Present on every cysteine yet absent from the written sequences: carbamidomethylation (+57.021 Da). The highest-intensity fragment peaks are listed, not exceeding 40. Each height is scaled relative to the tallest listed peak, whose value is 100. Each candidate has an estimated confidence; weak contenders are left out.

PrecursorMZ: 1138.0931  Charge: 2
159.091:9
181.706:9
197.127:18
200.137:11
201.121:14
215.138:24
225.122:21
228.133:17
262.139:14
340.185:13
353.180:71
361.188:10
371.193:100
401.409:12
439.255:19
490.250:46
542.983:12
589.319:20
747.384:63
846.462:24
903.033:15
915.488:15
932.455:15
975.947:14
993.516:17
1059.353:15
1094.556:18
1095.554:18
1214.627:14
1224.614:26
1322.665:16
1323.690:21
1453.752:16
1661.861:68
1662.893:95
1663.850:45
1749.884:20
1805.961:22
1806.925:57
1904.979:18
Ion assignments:
* 262.139 = y2 +DK
* 490.250 = y4 +ID
* 589.319 = y5 +V
* 747.384 = y7 +SA
* 846.462 = y8 +V
* 993.516 = y9 +F
* 1661.861 = y15
* 1904.979 = y18 +VGS
* 371.193 = b3 +EIQ
* 225.122 = b2-H2O
* 353.180 = b3-H2O
* 215.138 = a2
* 200.137 = internal QV-CO
* 228.133 = internal QV
* 340.185 = internal PLE
* 439.255 = internal PLEV
Leading candidate: EIQVGSPLEVETFVSAVIDDK, probability 99%
Mods: none | Chemical formula: C101H163N23O36 | Precursor mass error: +3.8 ppm | Intensity explained: 51% | Backbone bonds with an ion: 8 of 20 | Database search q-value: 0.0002 | Taxon: Mytilus edulis | Measured neutral mass: 2274.172 Da | Residues the ladder does not order: E1-Q3, V4-S6, P7-T12, S15-A16, I18-D19, D20-K21

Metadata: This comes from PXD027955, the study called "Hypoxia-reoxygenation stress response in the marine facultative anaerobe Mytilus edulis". The sample material stems from Mytilus edulis. Experimental condition: material: digestive gland mitochondria; extract: phosphoprotein enrichment; treatment: hypoxia-reoxygenation (10 min anoxia, 15 min reoxygenation). Proteins were subjected to digestion with trypsin. The instrument in this experiment was Q Exactive.